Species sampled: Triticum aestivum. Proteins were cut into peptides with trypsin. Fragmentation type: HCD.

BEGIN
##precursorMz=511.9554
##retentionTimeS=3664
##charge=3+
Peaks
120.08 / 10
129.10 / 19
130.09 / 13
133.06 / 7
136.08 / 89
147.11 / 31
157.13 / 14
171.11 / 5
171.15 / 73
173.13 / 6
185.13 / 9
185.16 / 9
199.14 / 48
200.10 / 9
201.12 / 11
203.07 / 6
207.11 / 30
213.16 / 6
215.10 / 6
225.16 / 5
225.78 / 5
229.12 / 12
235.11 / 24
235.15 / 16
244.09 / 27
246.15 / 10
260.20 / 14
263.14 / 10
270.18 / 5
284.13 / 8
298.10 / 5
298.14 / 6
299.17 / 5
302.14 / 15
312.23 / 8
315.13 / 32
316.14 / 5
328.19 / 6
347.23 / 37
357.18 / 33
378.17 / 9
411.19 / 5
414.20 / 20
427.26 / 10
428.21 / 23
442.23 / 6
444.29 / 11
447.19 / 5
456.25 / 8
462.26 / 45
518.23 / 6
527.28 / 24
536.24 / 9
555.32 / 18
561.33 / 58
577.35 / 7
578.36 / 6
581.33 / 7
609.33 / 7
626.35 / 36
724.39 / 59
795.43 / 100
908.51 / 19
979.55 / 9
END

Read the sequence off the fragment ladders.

Neutral mass 1532.844 Da (precursor m/z 511.9554, 3+).

y ions in order from the C-terminus, measured from water plus a proton (19.018):
y1 147.11: +128.09 = K
y2 260.20: +113.09 = L/I
y3 347.23: +87.03 = S
y4 462.26: +115.03 = D
y5 561.33: +99.07 = V
y6 724.39: +163.06 = Y
y7 795.43: +71.04 = A
y8 908.51: +113.08 = L/I
y9 979.55: +71.04 = A
Last y ion to whole peptide (MH+): 554.30 = a stretch of undetermined residues

The b series is read from the N-terminus and starts from a proton (1.007):
b2 199.14: +198.13 = a mass that would fit V + V
b3 312.23: +113.09 = L/I
b4 427.26: +115.03 = D
b5 555.32: +128.06 = Q
b6 626.35: +71.03 = A

Putting the steps together: {198.13}LDQALAYVDSLK. This is not a full sequence. I and L are not distinguished.

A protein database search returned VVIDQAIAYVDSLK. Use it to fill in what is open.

VV accounts for the 198.13 gap (calc. 198.137).
Total: 1532.845 Da calculated, 1532.844 Da from the precursor.

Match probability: 99%
Assignments: 129.10: y1-H2O, 130.09: y1-NH3, 136.08: Imm-Y, 147.11: y1, 157.13: internal AI-CO, 171.15: a2, 173.13: internal SL-CO, 185.13: internal AI, 185.16: internal VI-CO, 199.14: b2, 200.10: internal QA, 201.12: internal SL, 203.07: internal DS, 207.11: internal AY-CO, 213.16: internal VI, 215.10: internal VD, 229.12: internal ID, 235.11: internal AY, 235.15: internal YV-CO, 244.09: internal DQ, 260.20: y2, 263.14: internal YV, 284.13: internal VDS-H2O, 302.14: internal VDS, 312.23: b3, 315.13: internal DQA, 328.19: internal VID, 347.23: y3, 357.18: internal IDQ, 378.17: internal YVD, 427.26: b4, 456.25: internal VIDQ, 462.26: y4, 555.32: b5, 561.33: y5, 626.35: b6, 724.39: y6, 795.43: y7, 908.51: y8, 979.55: y9